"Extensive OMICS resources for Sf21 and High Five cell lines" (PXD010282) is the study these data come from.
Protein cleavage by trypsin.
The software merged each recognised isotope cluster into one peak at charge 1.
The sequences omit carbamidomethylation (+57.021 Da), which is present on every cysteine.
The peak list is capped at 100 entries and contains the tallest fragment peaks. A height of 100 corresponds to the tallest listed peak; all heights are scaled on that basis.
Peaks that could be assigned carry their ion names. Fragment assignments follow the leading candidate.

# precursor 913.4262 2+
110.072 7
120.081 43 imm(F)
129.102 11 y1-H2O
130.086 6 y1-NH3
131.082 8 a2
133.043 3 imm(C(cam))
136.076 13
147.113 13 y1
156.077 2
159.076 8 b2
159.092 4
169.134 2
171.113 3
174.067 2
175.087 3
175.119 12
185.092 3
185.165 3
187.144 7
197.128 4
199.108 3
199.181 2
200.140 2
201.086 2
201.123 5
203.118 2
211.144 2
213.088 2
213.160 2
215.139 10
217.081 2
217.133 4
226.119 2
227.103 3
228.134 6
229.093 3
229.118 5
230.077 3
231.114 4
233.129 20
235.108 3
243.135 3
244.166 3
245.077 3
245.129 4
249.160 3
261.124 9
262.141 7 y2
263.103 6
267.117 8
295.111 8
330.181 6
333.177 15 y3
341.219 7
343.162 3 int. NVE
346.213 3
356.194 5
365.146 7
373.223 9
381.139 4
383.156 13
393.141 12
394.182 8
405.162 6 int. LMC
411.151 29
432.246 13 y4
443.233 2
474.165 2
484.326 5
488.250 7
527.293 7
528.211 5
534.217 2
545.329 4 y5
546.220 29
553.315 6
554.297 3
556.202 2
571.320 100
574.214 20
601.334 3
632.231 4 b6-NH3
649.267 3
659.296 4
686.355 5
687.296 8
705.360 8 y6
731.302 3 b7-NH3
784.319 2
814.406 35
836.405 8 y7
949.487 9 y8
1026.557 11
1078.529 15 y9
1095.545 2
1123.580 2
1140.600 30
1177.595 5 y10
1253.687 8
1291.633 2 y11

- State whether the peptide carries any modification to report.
  The answer is no.

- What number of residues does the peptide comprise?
  Number of residues: 16.

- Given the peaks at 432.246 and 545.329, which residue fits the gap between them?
  Observed difference: 113.083. Matching residue: leucine or isoleucine (L/I). Residue mass: 113.084.

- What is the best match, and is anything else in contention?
  SAFDNNVELMCIVADK, confident